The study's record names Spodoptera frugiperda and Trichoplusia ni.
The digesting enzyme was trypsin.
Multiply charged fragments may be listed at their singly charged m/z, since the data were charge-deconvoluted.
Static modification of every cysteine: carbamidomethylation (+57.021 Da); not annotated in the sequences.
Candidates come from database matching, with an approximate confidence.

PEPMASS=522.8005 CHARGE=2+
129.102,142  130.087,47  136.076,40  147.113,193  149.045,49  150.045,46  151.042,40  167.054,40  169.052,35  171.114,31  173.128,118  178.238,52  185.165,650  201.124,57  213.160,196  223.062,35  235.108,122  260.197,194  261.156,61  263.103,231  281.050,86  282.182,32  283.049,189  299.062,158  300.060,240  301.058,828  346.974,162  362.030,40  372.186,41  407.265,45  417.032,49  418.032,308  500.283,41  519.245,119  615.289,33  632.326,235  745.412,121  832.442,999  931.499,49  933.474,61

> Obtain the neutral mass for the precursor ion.
Neutral mass: 1043.586 Da; formula: (m/z − 1.00728) × 2.

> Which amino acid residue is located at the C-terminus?
K (lysine).

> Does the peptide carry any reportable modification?
None to report.

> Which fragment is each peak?
147.11: y1; 261.16: y2; 519.25: y4; 632.33: y5; 745.41: y6; 832.44: y7; 213.16: b2; 129.10: y1-H2O; 130.09: y1-NH3; 372.19: y3-H2O; 282.18: b3-H2O; 185.17: a2; 173.13: internal SI-CO; 201.12: internal SI

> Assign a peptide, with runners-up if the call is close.
1. LVSIIEENK - 99%

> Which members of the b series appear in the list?
b2.

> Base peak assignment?
m/z: 832.442 | Ion: y7 | Description: the last 7 residues (SIIEENK), charge 1+

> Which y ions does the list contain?
y1, y2, y4, y5, y6 and y7.